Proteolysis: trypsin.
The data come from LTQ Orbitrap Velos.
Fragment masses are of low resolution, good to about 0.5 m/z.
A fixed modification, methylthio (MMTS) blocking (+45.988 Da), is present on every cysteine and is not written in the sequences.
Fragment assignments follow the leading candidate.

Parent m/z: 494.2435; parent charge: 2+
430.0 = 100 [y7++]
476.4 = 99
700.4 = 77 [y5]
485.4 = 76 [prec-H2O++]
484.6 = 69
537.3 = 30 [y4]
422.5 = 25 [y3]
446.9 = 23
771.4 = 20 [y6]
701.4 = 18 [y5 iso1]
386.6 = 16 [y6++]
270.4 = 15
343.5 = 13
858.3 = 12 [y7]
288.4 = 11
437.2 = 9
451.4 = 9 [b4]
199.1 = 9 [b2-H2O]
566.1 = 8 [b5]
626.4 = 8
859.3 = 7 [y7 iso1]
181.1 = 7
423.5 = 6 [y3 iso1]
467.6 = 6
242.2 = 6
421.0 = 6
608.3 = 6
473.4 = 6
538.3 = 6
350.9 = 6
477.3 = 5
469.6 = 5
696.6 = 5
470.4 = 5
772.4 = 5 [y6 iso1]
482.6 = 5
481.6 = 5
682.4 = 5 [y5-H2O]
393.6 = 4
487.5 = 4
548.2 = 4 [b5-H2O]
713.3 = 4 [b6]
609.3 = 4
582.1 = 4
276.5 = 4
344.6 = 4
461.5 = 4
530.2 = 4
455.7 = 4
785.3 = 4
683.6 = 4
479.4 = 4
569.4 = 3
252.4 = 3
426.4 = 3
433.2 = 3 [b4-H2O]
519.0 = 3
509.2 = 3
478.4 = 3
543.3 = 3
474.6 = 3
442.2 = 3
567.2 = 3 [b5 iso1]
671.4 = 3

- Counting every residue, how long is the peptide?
  Peptide length = 8 residues.

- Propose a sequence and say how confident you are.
  [Acetyl]-SSAYDFKK (99%)

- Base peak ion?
  The peak at m/z 430.0 comes from y7++, that is, the last 7 residues (SAYDFKK), charge 2+.

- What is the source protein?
  Cytochrome c oxidase assembly factor 7 (BEMITA_LOCUS4502, A0A9P0F284), residues 2 to 9.